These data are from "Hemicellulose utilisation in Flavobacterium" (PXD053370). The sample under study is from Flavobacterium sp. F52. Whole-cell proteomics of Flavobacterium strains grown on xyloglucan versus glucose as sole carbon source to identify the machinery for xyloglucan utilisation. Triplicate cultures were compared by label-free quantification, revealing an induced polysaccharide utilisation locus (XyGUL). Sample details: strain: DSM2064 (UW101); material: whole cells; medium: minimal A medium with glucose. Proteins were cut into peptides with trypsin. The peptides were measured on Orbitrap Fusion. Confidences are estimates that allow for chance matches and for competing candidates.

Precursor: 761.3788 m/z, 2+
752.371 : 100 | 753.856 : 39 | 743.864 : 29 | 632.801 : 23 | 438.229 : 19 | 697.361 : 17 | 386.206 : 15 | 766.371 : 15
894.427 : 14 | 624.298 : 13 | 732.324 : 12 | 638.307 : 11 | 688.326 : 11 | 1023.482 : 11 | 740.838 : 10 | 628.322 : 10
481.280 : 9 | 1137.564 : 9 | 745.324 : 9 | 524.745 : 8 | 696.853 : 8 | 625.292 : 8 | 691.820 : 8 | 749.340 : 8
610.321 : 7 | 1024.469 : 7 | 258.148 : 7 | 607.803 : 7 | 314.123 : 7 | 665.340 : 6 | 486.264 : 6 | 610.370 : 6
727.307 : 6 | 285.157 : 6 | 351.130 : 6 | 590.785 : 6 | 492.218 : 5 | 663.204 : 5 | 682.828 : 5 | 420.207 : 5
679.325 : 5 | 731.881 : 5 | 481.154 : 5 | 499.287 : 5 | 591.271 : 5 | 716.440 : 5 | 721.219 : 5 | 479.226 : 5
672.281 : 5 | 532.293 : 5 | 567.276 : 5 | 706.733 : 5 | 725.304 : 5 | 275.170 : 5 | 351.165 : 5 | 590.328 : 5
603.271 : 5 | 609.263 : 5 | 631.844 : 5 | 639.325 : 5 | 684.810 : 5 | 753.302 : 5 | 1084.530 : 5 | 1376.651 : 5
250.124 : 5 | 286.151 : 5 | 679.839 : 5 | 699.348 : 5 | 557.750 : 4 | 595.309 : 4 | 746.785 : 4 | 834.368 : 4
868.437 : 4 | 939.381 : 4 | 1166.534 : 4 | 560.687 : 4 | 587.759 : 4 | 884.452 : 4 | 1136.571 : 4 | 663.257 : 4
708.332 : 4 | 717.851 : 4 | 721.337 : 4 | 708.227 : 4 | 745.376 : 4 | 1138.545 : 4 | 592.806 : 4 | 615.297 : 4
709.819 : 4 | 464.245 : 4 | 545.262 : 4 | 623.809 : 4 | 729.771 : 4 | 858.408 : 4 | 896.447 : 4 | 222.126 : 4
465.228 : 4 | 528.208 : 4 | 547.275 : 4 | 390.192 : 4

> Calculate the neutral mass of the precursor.
1520.743 Da; that is (m/z − 1.00728) times 2.

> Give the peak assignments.
275.170	y2
438.229	y3
567.276	y4
638.307	y5
766.371	y6
894.427	y7
1023.482	y8
1136.571	y9
632.801	y10^2
696.853	y11^2
258.148	b2
386.206	b3
499.287	b4
628.322	b5
884.452	b7
1084.530	b9
624.298	b10^2
688.326	b11^2
749.340	y6-NH3
623.809	y10-H2O^2
481.280	b4-H2O
610.321	b5-H2O
615.297	b10-H2O^2
679.325	b11-H2O^2
752.371	p-H2O^2

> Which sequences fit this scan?
EKQLEQQAEYQK (secure)

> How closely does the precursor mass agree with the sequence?
Since the calculated m/z is 761.3808, the error works out to -2.7 ppm.

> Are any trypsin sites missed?
1, after K2.